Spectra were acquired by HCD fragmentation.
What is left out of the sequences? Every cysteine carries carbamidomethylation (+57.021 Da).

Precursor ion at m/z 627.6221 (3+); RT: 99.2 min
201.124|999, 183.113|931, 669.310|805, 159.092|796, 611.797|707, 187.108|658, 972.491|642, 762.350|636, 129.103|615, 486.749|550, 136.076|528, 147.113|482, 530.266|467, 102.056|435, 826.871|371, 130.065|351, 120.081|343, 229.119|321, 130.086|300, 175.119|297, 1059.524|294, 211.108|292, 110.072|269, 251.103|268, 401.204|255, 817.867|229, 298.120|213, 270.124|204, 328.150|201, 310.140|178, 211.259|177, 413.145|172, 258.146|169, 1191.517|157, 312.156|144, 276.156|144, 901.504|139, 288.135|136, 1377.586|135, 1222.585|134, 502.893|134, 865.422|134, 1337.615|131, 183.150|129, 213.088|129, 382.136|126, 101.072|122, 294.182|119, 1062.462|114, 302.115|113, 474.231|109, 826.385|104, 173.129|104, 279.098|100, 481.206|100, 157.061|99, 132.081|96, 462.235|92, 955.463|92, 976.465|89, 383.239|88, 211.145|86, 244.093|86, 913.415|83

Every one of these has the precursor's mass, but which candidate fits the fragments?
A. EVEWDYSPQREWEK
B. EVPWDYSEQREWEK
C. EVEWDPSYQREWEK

Answer: A (EVEWDYSPQREWEK).

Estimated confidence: very high
Annotated peaks: 147.113: y(1) +K, 276.156: y(2) +E, 462.235: y(3) +W, 972.491: y(7), 486.749: y(7)++, 1059.524: y(8) +S, 530.266: y(8)++, 1222.585: y(9) +Y, 611.797: y(9)++, 1337.615: y(10) +D, 669.310: y(10)++, 762.350: y(11)++ +W, 826.871: y(12)++ +E, 229.119: b(2) +EV, 129.103: y(1)-H2O, 130.086: y(1)-NH3, 258.146: y(2)-H2O, 955.463: y(7)-NH3, 817.867: y(12)-H2O++, 211.108: b(2)-H2O, 102.056: a(1), 201.124: a(2), 251.103: internal-YS, 279.098: internal-DY, 302.115: internal-WD, 826.385: internal-PQREWE, 101.072: imm Q, 136.076: imm Y, 159.092: imm W